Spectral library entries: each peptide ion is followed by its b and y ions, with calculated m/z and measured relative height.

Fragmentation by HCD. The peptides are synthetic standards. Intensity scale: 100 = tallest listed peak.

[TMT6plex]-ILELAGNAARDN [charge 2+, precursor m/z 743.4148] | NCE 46
133.061  4.00 = y1+;
343.254  75.98 = b1+;
404.189  7.00 = y3+;
456.338  43.99 = b2+;
475.226  7.00 = y4+;
546.263  12.00 = y5+;
585.381  100.00 = b3+;
660.306  4.00 = y6+;
698.465  60.01 = b4+;
717.327  9.00 = y7+;
769.502  20.00 = b5+;
788.365  14.00 = y8+;
826.524  32.01 = b6+;
901.449  18.01 = y9+;
940.567  15.00 = b7+;
1011.604  5.00 = b8+;
1030.491  8.00 = y10+;
1143.575  17.00 = y11+

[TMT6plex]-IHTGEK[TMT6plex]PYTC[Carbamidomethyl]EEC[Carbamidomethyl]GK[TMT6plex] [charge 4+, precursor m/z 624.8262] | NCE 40
217.152  2.00 = y2++;
240.660  9.00 = b2++;
291.184  6.00 = b3++;
297.168  8.00 = y3++;
319.695  7.00 = b4++;
343.254  30.00 = b1+;
375.566  24.00 = b6+++;
376.276  32.01 = y1+;
384.216  12.00 = b5++;
407.917  9.00 = b7+++;
433.297  100.00 = y2+;
462.271  5.00 = b8+++;
480.313  26.00 = b2+;
495.954  3.00 = b9+++;
562.845  89.01 = b6++;
581.361  4.00 = b3+;
593.328  77.00 = y3+;
611.371  3.00 = b7++;
638.382  4.00 = b4+;
692.903  17.00 = b8++;
722.370  29.00 = y4+;
743.427  10.00 = b9++;
767.425  17.00 = b5+;
823.442  7.00 = b10++;
851.413  13.00 = y5+;
887.964  3.00 = b11++;
952.485  3.00 = b12++;
1011.444  5.00 = y6+;
1112.491  4.00 = y7+

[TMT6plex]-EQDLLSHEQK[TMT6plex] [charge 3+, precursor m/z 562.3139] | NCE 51
359.213  20.00 = b1+;
376.276  15.00 = y1+;
487.271  13.00 = b2+;
504.334  9.00 = y2+;
602.298  100.00 = b3+;
633.377  8.00 = y3+;
715.382  16.00 = b4+;
770.436  1.00 = y4+;
828.466  3.00 = b5+;
915.498  2.00 = b6+

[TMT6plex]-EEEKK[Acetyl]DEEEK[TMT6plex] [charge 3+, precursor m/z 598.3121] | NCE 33
376.276  73.00 = y1+;
458.253  9.00 = b5++;
505.318  100.00 = y2+;
515.766  14.00 = b6++;
524.772  5.00 = y6++;
580.288  11.00 = b7++;
634.361  85.01 = y3+;
745.393  70.02 = b4+;
763.404  70.02 = y4+;
878.430  72.02 = y5+;
915.498  8.00 = b5+;
1030.525  8.00 = b6+;
1048.536  9.00 = y6+

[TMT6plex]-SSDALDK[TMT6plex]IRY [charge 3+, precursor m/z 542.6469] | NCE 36
182.081  4.00 = y1+;
317.202  6.00 = b1+;
338.182  5.00 = y2+;
404.234  4.00 = b2+;
404.766  71.00 = y4++;
451.266  4.00 = y3+;
462.279  5.00 = y5++;
518.821  3.00 = y6++;
519.261  100.00 = b3+;
554.340  87.99 = y7++;
588.337  54.98 = b7++;
590.298  49.00 = b4+;
611.853  2.00 = y8++;
644.879  26.00 = b8++;
655.369  17.00 = y9++;
703.382  10.00 = b5+;
808.524  3.00 = y4+;
818.409  37.01 = b6+;
923.551  2.00 = y5+;
1036.635  1.00 = y6+;
1309.731  1.00 = y9+

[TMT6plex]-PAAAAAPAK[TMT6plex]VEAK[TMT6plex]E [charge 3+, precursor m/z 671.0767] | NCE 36
148.060  7.00 = y1+;
398.260  10.00 = b2+;
469.297  32.01 = b3+;
505.318  24.00 = y2+;
540.334  45.00 = b4+;
576.355  62.99 = y3+;
581.366  22.00 = y6++;
604.382  83.98 = b9++;
611.371  73.00 = b5+;
653.916  38.99 = b10++;
682.409  100.00 = b6+;
700.929  75.00 = y9++;
705.398  60.01 = y4+;
718.437  58.01 = b11++;
736.448  46.00 = y10++;
753.956  14.00 = b12++;
771.966  52.00 = y11++;
779.461  8.00 = b7+;
804.466  43.99 = y5+;
807.485  28.00 = y12++;
850.498  10.00 = b8+;
1161.724  6.00 = y6+;
1232.761  5.00 = y7+;
1329.814  35.01 = y8+;
1400.851  5.00 = y9+

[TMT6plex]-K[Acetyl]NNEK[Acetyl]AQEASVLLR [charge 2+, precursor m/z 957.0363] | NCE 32
175.119  100.00 = y1+;
288.203  15.00 = y2+;
400.276  81.01 = b1+;
401.287  39.99 = y3+;
514.319  37.99 = b2+;
628.328  52.98 = b8++;
658.425  49.00 = y6+;
757.404  50.00 = b4+;
787.467  23.00 = y7+;
915.526  27.00 = y8+;
927.510  64.99 = b5+;
986.563  38.99 = y9+;
998.547  62.01 = b6+;
1126.605  22.00 = b7+;
1156.668  48.00 = y10+;
1255.648  20.00 = b8+;
1285.711  15.00 = y11+;
1326.685  18.01 = b9+;
1399.754  16.00 = y12+;
1513.797  30.00 = y13+

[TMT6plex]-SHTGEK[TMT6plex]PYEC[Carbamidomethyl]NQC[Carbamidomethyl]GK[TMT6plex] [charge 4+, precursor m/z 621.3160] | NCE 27
297.168  11.77 = y3++;
306.669  2.35 = b4++;
361.197  15.30 = y4++;
366.882  10.59 = b6+++;
371.190  4.71 = b5++;
376.276  10.59 = y1+;
418.218  2.35 = y5++;
433.297  100.00 = y2+;
453.587  7.06 = b8+++;
454.261  5.88 = b2+;
496.601  18.82 = b9+++;
498.234  4.71 = y6++;
549.819  69.43 = b6++;
549.945  18.82 = b10+++;
581.297  3.53 = y10+++;
587.959  37.65 = b11+++;
593.328  90.58 = y3+;
630.645  88.23 = b12+++;
679.877  11.77 = b8++;
683.989  20.00 = b13+++;
692.813  7.06 = y9++;
721.386  14.12 = y4+;
744.398  25.88 = b9++;
824.414  21.18 = b10++;
835.429  3.53 = y5+;
881.435  34.11 = b11++;
945.464  22.35 = b12++

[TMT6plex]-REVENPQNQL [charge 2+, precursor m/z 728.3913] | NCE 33
132.102  1.00 = y1+;
260.160  9.00 = y2+;
374.203  14.00 = y3+;
386.271  5.00 = b1+;
429.238  18.01 = b5++;
477.764  15.00 = b6++;
502.262  1.00 = y4+;
515.314  7.00 = b2+;
541.793  49.00 = b7++;
598.815  81.01 = b8++;
599.315  81.01 = y5+;
614.382  6.00 = b3+;
662.844  100.00 = b9++;
713.358  7.00 = y6+;
743.425  24.00 = b4+;
857.468  46.00 = b5+;
954.521  2.00 = b6+;
1082.579  18.01 = b7+;
1196.622  13.00 = b8+

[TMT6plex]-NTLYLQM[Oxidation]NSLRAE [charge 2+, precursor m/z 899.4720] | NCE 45
148.060  6.00 = y1+;
219.098  7.00 = y2+;
344.213  87.99 = b1+;
375.199  13.00 = y3+;
445.261  100.00 = b2+;
488.283  17.00 = y4+;
558.345  100.00 = b3+;
575.315  13.00 = y5+;
689.358  18.99 = y6+;
721.408  93.02 = b4+;
834.492  35.01 = b5+;
962.551  12.00 = b6+;
1579.846  2.00 = b11+

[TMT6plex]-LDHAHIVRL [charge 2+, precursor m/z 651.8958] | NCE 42
288.203  6.00 = y2+;
333.692  2.00 = b4++;
343.254  16.00 = b1+;
387.271  8.00 = y3+;
402.222  56.01 = b5++;
458.281  70.02 = b2+;
458.764  12.00 = b6++;
500.355  6.00 = y4+;
508.298  5.00 = b7++;
586.349  6.00 = b8++;
595.340  100.00 = b3+;
637.414  8.00 = y5+;
666.377  50.98 = b4+;
708.452  9.00 = y6+;
803.436  17.00 = b5+;
845.510  52.98 = y7+;
916.520  5.00 = b6+;
960.537  10.00 = y8+;
1015.589  5.00 = b7+

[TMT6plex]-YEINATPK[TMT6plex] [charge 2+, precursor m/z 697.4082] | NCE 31
376.276  11.54 = y1+;
393.234  26.93 = b1+;
473.328  100.00 = y2+;
522.276  53.86 = b2+;
574.376  15.38 = y3+;
635.360  26.93 = b3+;
645.413  19.23 = y4+;
749.403  26.93 = b4+;
759.456  34.62 = y5+;
820.440  34.62 = b5+;
872.540  23.07 = y6+;
921.488  65.38 = b6+;
1001.583  23.07 = y7+

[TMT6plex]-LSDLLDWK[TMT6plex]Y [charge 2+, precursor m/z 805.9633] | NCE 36
343.254  22.00 = b1+;
430.286  9.00 = b2+;
539.339  23.00 = y2+;
545.313  75.00 = b3+;
658.397  23.00 = b4+;
715.426  21.00 = b8++;
725.418  81.01 = y3+;
771.481  20.00 = b5+;
840.445  21.00 = y4+;
886.508  100.00 = b6+;
953.529  16.00 = y5+;
1066.613  26.00 = y6+;
1072.588  11.00 = b7+;
1181.640  5.00 = y7+;
1268.672  20.00 = y8+